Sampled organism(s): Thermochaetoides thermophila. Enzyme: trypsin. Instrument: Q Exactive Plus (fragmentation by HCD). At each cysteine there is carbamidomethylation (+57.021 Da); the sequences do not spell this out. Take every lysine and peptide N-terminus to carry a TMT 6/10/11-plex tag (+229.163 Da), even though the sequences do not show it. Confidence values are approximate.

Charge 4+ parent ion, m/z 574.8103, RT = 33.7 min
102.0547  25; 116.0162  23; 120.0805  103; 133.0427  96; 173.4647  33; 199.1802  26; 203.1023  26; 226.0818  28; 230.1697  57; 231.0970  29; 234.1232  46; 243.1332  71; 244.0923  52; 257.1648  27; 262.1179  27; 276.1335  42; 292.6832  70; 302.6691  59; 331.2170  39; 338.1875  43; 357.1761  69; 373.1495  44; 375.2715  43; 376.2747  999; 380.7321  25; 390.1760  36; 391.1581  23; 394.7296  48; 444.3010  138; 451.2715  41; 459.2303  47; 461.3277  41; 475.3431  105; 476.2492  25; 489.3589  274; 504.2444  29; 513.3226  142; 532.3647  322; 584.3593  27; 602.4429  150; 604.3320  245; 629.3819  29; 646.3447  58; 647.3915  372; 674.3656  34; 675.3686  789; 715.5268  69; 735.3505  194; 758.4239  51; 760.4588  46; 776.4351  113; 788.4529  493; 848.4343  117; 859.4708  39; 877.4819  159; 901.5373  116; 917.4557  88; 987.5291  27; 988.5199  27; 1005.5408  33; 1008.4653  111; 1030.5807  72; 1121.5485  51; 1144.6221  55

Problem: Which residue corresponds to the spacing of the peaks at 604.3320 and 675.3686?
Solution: Observed 71.0366, residue mass 71.0371, matched to alanine (A).

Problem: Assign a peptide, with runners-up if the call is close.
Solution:
1. TICAILENFQTEDGVK (99%)

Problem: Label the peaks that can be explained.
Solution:
376.2747,y1
475.3431,y2
532.3647,y3
647.3915,y4
776.4351,y5
877.4819,y6
1005.5408,y7
331.2170,b1
444.3010,b2
604.3320,b3
675.3686,b4
788.4529,b5
901.5373,b6
1030.5807,b7
1144.6221,b8
629.3819,y4-H2O
758.4239,y5-H2O
859.4708,y6-H2O
987.5291,y7-H2O
988.5199,y7-NH3
760.4588,a5
203.1023,int(TE-CO)
226.0818,int(EN-H2O)
231.0970,int(TE)
234.1232,int(NF-CO)
243.1332,int(LE)
244.0923,int(EN)
262.1179,int(NF)
276.1335,int(FQ)
357.1761,int(LEN)
373.1495,int(ENF-H2O)
390.1760,int(NFQ)
391.1581,int(ENF)
504.2444,int(LENF)
102.0547,imm E
120.0805,imm F
133.0427,imm C(cam)
230.1697,cleaved tag

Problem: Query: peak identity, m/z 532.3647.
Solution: That peak, m/z 532.3647, is y3: the last 3 residues (GVK), charge 1+.

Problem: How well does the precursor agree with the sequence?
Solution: The expected m/z is 574.8119, making the error -2.8 ppm.

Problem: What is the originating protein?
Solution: serine--tRNA ligase (CTHT_0028030, G0S7G2, Chaetomium thermophilum), residues 391 to 406.

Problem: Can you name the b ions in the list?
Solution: b1, b2, b3, b4, b5, b6, b7 and b8.